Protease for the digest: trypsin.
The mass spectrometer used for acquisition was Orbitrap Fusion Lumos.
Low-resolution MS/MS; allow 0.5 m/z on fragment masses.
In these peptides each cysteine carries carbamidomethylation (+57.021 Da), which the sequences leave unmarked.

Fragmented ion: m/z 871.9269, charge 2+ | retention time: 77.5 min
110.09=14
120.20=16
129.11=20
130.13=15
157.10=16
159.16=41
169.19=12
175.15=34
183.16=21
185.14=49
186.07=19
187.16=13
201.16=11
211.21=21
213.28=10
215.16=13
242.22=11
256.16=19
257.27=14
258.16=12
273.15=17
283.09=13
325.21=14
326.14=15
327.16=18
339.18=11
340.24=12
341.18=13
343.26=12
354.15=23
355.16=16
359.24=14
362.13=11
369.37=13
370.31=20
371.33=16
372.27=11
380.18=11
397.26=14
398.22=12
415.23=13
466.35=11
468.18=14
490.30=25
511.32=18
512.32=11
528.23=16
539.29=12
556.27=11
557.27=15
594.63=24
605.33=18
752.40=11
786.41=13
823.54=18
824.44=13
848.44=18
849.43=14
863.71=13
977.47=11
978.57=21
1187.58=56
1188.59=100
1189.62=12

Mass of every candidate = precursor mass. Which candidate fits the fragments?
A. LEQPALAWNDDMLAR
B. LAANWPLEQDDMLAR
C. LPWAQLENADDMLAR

B = LAANWPLEQDDMLAR.

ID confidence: 99%
Peak assignments:
157.10,y1-H2O or a2
159.16,W immonium
175.15,y1
185.14,b2
256.16,b3
341.18,y3-H2O
359.24,y3
370.31,b4
490.30,y4
528.23,a5
539.29,b5-NH3
556.27,b5
605.33,y5
848.44,y7
977.47,y8
1187.58,y10